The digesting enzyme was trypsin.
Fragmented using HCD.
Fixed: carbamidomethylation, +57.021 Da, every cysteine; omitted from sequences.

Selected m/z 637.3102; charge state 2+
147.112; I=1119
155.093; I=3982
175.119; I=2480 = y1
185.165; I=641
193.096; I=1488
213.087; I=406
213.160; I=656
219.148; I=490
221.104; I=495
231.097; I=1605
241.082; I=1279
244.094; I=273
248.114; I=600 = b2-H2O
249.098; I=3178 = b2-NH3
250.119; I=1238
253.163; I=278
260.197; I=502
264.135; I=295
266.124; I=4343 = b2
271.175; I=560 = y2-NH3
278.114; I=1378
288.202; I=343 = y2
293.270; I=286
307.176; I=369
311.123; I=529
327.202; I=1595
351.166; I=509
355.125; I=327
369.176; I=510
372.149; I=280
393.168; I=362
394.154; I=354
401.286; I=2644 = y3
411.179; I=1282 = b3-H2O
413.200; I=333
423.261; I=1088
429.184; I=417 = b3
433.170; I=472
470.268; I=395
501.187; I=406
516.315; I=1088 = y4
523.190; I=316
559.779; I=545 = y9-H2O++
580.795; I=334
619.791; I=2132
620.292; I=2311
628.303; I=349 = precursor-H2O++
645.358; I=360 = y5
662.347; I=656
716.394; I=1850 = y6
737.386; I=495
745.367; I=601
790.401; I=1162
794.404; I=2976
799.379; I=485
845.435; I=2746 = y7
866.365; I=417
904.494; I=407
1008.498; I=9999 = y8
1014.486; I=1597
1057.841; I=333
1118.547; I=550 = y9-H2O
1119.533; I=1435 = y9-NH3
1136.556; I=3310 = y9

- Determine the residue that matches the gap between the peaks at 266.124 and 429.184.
  The distance between the peaks is 163.060, which fits the residue mass of tyrosine (Y), 163.063.

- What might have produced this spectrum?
  HQYEAEDILR
Assignment confidence: 0.99
Probable co-eluting peptide: EEGYGNEAYLK, 2+, precursor 636.79. Ions: y1 147.112, y2 260.197, y3 423.261, y6 737.386, y7 794.404, y9 1014.486